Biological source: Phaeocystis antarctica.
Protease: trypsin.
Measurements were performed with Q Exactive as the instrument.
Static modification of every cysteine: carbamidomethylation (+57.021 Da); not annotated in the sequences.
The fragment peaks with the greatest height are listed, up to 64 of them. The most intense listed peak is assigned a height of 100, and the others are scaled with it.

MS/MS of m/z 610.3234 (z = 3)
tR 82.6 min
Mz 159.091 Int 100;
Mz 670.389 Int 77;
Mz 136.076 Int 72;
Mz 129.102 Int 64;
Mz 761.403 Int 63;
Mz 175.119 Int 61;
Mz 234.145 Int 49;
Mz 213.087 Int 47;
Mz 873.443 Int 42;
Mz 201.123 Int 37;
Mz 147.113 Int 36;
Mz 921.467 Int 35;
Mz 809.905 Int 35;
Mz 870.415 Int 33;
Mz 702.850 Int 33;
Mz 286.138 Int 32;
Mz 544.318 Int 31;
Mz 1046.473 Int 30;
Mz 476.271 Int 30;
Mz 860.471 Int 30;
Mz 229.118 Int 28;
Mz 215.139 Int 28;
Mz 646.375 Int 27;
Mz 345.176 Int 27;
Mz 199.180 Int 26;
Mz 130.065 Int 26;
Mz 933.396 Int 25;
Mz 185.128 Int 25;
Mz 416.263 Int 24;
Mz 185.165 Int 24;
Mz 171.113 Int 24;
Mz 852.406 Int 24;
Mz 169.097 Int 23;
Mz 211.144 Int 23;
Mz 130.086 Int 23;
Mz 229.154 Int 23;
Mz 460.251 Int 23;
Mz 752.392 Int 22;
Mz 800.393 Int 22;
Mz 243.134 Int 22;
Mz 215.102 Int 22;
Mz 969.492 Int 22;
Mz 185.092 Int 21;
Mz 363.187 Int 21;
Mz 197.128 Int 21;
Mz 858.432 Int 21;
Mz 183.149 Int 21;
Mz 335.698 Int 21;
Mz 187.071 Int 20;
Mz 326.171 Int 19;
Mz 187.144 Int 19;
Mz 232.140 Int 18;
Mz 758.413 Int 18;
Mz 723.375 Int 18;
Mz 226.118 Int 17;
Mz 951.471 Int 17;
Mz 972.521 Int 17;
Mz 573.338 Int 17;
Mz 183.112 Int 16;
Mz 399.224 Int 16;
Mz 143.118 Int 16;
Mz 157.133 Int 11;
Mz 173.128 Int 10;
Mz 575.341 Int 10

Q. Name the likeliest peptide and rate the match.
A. EGTKPDLEVVDAVLESK (confidence 0.99)

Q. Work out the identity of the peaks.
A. y1-H2O+ at 129.102; y7+ at 761.403; y2+ at 234.145; y1+ at 147.113; b8+ at 870.415; int(VDA) at 286.138; y4+ at 476.271; y8+ at 860.471; y6+ at 646.375; y3-H2O+ at 345.176; b8-H2O+ at 852.406; y1-NH3+ at 130.086; b9+ at 969.492; y3+ at 363.187; b2+ at 187.071; int(PDL) at 326.171; b9-H2O+ at 951.471; int(DAVL) at 399.224; y5+ at 575.341

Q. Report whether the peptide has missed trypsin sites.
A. None present.

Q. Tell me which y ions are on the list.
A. y1, y2, y3, y4, y5, y6, y7 and y8.